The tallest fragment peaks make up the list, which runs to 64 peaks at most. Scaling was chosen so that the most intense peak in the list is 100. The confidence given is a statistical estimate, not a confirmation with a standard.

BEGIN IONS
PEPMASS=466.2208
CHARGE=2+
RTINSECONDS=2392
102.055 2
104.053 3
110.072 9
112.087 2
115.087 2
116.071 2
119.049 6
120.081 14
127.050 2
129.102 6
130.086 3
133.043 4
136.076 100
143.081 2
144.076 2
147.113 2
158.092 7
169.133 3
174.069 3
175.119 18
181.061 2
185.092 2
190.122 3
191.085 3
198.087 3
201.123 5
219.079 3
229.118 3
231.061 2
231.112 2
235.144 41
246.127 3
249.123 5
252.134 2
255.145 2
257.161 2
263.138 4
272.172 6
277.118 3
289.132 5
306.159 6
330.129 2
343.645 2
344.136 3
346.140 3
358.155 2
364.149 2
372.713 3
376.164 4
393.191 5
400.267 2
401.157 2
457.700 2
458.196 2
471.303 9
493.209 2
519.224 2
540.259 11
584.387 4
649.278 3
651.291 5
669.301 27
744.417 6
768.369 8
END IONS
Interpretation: YVEFSMR (secure, 99%)
Modifications: none
Molecular formula: C42H62N10O12S
Monoisotopic mass: 930.4269 Da
Explained intensity: 71%
Bond coverage: 6 of 6
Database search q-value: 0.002
Neutral mass: 930.427 Da
Cleavage: one end was not made by the enzyme
Fragment annotation:
y(1)	175.119
y(2)	306.159
y(3)	393.191
y(4)	540.259
y(5)	669.301
y(6)	768.369
b(2)	263.138
y(1)-NH3	158.092
y(2)-NH3	289.132
y(3)-NH3	376.164
y(5)-H2O	651.291
a(2)	235.144
internal-SM-CO	191.085
internal-VE-CO	201.123
internal-SM	219.079
internal-VE	229.118
internal-EF-CO	249.123
internal-EF	277.118
internal-EFS-H2O	346.140
internal-EFS	364.149
immonium E	102.055
immonium M	104.053
immonium R-NH3	112.087
immonium F	120.081
immonium Y	136.076

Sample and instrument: The sample was taken from Mus musculus. Digest: trypsin. The mass spectrometer was Q Exactive.